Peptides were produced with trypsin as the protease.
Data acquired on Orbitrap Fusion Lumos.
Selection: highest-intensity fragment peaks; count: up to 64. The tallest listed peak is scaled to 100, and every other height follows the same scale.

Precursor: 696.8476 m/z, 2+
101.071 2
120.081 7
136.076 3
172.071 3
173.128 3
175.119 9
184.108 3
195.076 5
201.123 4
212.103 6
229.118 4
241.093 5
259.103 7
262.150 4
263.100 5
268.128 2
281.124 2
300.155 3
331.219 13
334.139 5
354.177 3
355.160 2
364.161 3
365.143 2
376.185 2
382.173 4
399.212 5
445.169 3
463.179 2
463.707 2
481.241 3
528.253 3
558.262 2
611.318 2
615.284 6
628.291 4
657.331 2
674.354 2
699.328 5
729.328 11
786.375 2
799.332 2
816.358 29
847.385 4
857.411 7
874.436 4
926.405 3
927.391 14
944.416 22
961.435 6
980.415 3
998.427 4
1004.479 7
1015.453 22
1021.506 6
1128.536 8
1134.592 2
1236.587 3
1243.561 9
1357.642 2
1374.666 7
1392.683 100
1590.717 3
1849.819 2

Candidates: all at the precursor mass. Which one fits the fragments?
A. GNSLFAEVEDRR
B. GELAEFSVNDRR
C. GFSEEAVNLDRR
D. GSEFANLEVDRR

A
Matched b and y fragment ions: 9 for A, 3 for B, 2 for C and 3 for D.

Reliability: 99%
Marked peaks: 120.08 (imm(F)), 172.07 (b2), 175.12 (y1), 241.09 (b3-18), 259.10 (b3), 331.22 (y2), 354.18 (b4-18), 355.16 (b4-17), 558.26 (y4-17), 611.32 (y10^2), 657.33 (y5-17), 674.35 (y5), 786.38 (y6-17), 857.41 (y7-17), 874.44 (y7), 1004.48 (y8-17), 1021.51 (y8), 1134.59 (y9), 1392.68 (prec)